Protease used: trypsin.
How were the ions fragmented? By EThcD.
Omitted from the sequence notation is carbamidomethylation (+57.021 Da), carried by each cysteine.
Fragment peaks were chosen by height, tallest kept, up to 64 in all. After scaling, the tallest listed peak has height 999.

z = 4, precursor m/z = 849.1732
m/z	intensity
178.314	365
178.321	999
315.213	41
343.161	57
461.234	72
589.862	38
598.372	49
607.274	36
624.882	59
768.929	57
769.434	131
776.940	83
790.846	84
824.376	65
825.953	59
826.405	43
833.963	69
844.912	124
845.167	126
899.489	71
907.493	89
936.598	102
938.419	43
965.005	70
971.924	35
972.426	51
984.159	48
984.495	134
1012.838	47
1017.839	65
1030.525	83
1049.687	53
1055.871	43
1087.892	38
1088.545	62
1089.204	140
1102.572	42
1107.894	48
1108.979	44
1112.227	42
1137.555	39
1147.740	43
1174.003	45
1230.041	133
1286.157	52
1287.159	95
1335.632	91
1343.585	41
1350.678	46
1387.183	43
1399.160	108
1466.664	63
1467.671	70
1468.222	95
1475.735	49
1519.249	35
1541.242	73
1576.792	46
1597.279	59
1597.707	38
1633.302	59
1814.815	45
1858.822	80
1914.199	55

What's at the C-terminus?
Lysine, symbol K.

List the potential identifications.
  NDLTYAENFLHMMFNTPCEIKPISPVLAK	firm

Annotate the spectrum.
y25^3 iso1: 984.495
c20^2: 1230.041
prec-NH3^4 iso1: 845.167
prec-NH3^4: 844.912
c23^2: 1399.160
z9: 936.598
c11: 1335.632
y16^2: 907.493
b13^2: 790.846
z18^2: 1030.525
y14^2: 776.940
c15: 1858.822
c4: 461.234
z16^2: 899.489
z17^2: 965.005
c12 iso1: 1467.671
y15^2: 833.963
c7: 824.376
y26^3: 1017.839
c12: 1466.664
z28^3: 1088.545
c27^2: 1597.279
z15^2: 825.953
b3: 343.161
z14^2: 768.929
z10: 1049.687
z22^2: 1286.157
b16^2 iso1: 972.426
y25^2: 1475.735
z6: 598.372
y25^3: 984.159
z23^2: 1350.678
c18^2: 1108.979
c8: 938.419
z3: 315.213
c13: 1597.707
z11^2: 589.862
b5: 607.274
b16^2: 971.924

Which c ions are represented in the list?
c4, c7, c8, c11, c12, c13, c15, c18, c20, c23 and c27.

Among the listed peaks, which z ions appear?
z3, z6, z9, z10, z11, z14, z15, z16, z17, z18, z22, z23 and z28.

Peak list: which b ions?
b3, b5, b13 and b16.